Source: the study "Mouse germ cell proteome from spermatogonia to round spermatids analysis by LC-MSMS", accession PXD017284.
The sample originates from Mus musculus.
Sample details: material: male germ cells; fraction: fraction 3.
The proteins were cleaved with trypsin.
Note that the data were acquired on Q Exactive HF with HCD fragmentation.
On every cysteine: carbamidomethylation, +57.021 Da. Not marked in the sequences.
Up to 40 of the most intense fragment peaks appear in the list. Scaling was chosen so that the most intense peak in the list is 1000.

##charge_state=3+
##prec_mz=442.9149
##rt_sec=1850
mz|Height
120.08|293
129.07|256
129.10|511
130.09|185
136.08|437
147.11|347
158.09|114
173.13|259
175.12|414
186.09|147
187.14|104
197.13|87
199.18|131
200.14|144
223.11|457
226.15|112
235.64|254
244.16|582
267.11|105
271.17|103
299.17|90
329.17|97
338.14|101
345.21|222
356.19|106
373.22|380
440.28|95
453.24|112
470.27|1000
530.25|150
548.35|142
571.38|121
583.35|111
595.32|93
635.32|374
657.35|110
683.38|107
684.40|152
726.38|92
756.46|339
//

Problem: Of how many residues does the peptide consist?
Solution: It contains 12 residues.

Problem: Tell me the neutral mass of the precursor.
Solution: The m/z less the proton mass (1.00728), all multiplied by 3, is 1325.723 Da.

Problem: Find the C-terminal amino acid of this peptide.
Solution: R (arginine).

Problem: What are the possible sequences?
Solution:
1. SGKQEITLPPTR | 99%

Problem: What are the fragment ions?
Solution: 470.27 -> y4; 175.12 -> y1; 373.22 -> y3; 235.64 -> y4++; 684.40 -> y6; 530.25 -> b5; 158.09 -> y1-NH3; 453.24 -> y4-NH3; 583.35 -> y5; 356.19 -> y3-NH3; 726.38 -> b7-H2O
Likely co-fragmented peptide: GAGGALLTPK, charge 2, m/z 442.76; its peaks: 129.07 -> b2; 147.11 -> y1; 186.09 -> b3; 244.16 -> y2; 345.21 -> y3; 571.38 -> y5; 756.46 -> y8